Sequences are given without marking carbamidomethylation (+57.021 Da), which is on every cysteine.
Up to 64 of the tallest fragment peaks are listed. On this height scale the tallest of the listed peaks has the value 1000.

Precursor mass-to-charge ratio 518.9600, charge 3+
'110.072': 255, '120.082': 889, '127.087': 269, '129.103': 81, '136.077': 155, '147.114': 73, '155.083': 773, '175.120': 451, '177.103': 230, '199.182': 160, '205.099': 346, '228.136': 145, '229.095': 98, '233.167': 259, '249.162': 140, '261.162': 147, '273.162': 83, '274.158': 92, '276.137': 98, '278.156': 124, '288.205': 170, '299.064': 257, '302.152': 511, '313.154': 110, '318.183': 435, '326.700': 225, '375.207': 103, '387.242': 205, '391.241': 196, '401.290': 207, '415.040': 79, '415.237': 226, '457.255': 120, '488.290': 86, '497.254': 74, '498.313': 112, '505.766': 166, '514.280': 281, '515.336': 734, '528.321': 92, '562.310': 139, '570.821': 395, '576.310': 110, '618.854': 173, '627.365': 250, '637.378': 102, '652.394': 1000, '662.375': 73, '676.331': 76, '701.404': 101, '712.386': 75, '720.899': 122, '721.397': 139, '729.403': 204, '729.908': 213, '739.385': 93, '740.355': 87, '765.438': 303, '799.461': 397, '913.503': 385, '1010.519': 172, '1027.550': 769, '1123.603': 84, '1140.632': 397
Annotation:
- 175.120: y1
- 288.205: y2
- 401.290: y3
- 515.336: y4
- 652.394: y5
- 326.700: y5^2
- 799.461: y6
- 913.503: y7
- 457.255: y7^2
- 1027.550: y8
- 514.280: y8^2
- 1140.632: y9
- 570.821: y9^2
- 627.365: y10^2
- 729.403: y12^2
- 155.083: b2
- 302.152: b3
- 415.237: b4
- 528.321: b5
- 318.183: y5-17^2
- 1010.519: y8-17
- 505.766: y8-17^2
- 1123.603: y9-17
- 562.310: y9-17^2
- 618.854: y10-17^2
- 720.899: y12-17^2
- 739.385: b7-17
- 127.087: a2
- 274.158: a3
- 387.242: a4
- 177.103: int(GF-28)
- 205.099: int(GF)
- 228.136: int(LN)
- 229.095: int(NN)
- 233.167: int(FL-28)
- 261.162: int(FL)
- 488.290: int(FLLN)
- 110.072: Imm-H
- 120.082: Imm-F
- 721.397: y12-17^2+i
- 729.908: y12^2+i
Peptide call: PGFLLNNFHNLLR
ID confidence: very strong
Not ruled out: n/a
Mods: none
Backbone bonds with an ion: 12 of 12
Source protein: Short transient receptor potential channel 4-associated protein (TRPC4AP, Q8TEL6)
Species: Homo sapiens
Measured neutral mass: 1553.858 Da
Residues the ladder does not order: none

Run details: Sample from Homo sapiens. Fragmentation by HCD.